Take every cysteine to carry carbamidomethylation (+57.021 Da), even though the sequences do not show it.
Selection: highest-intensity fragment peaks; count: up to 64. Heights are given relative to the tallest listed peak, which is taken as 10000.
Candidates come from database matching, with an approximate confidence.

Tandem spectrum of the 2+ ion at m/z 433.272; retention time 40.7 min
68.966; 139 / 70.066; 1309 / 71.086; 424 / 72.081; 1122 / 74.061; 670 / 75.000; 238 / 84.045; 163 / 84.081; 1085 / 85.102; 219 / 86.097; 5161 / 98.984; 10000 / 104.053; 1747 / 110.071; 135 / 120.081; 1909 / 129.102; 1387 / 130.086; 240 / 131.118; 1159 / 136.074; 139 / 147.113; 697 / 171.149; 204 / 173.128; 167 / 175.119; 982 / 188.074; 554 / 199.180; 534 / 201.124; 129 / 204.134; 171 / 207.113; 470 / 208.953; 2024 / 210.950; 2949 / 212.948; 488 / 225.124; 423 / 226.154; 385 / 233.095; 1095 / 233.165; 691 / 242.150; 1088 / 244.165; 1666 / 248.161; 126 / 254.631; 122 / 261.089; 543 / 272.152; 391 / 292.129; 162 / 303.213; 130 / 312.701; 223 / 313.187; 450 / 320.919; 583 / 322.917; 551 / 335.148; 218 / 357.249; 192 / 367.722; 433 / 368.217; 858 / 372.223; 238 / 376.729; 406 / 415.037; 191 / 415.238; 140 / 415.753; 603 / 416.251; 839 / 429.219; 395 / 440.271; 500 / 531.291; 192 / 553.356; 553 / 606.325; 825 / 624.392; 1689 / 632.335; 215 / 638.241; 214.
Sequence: LQALHKR
Match probability: 99%
PTMs: none
Calculated mass: 864.5294 Da
Share of listed intensity explained: 26%
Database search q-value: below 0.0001
Protein's organism: Pseudomonas aeruginosa
What each peak is: 86.097 is imm L/I; 624.392 is y5; 242.150 is b2; 84.081 is imm K-NH3; 175.119 is y1; 368.217 is y6-NH3++; 553.356 is y4; 440.271 is y3; 313.187 is b3; 225.124 is b2-NH3; 376.729 is y6++; 312.701 is y5++; 84.045 is imm Q-NH3; 110.071 is imm H; 303.213 is y2

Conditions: Taxonomy: Pseudomonas aeruginosa PAO1. Sample conditions: strain: PAO1; material: cell lysate; medium: iron-starvation medium. Digestion protease: trypsin. Note that the instrument was Q Exactive.